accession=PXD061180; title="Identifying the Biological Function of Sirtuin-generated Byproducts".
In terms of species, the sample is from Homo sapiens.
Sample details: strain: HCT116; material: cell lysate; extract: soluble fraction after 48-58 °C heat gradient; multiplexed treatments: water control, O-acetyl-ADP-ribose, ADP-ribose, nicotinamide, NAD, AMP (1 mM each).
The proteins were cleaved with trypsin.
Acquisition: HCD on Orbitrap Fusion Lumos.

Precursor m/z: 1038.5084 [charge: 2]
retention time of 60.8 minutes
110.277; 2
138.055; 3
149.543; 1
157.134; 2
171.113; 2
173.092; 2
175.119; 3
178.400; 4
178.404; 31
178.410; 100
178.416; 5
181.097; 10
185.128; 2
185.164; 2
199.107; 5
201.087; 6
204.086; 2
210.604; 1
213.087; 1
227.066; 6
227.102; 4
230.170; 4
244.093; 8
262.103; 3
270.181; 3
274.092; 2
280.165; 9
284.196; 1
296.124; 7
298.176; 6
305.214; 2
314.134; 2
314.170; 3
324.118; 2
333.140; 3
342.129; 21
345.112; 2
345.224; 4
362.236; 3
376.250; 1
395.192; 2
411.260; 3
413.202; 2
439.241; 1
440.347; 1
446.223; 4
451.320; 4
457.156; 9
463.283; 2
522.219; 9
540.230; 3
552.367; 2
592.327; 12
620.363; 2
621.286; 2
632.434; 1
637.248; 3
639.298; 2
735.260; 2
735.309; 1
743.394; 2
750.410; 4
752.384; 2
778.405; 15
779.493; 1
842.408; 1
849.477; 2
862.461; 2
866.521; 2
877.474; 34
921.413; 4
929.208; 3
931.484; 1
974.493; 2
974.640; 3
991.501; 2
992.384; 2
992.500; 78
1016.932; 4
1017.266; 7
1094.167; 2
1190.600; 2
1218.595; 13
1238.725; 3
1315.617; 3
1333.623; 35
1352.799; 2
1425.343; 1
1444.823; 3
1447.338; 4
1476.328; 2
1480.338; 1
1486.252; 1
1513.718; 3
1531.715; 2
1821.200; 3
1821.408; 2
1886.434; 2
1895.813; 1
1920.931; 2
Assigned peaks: y2-H2O at 244.093, y2 at 262.103, int. PTV-H2O at 280.165, int. VIA at 284.196, int. DPT-H2O at 296.124, int. PTV at 298.176, whole tag at 305.214, int. DPT at 314.134, int. IAE at 314.170, int. DPE-H2O at 324.118, y3 at 333.140, int. DPE at 342.129, b1 at 362.236, int. PTVI at 411.260, int. DPTV at 413.202, y4 at 446.223, int. DPED at 457.156, b2 at 463.283, int. PEDPT at 540.230, b3 at 592.327, int. PEDPTV at 639.298, y7 at 743.394, a4 at 750.410, b4 at 778.405, a5 at 849.477, b5 at 877.474, b6-H2O at 974.493, b6 at 992.500, a8 at 1190.600, b8 at 1218.595, b9-H2O at 1315.617, b9 at 1333.623, b11-H2O at 1513.718, b11 at 1531.715
Ranking:
#1 [TMTpro]-GTEWVDPEDPTVIAEN 99%
Molecular formula: C85[13C]7H139N19[15N]2O33 | Calculated monoisotopic mass: 2075.0020 Da | Mass error: +0.1 ppm | Source protein: Talin-1 (TLN1, Q9Y490) | Position in protein: 2292-2307 | Neutral mass: 2075.002 Da | Cleavage: one end was not made by the enzyme | Stretches of unproven order: P7-E8, P10-T11, E15-N16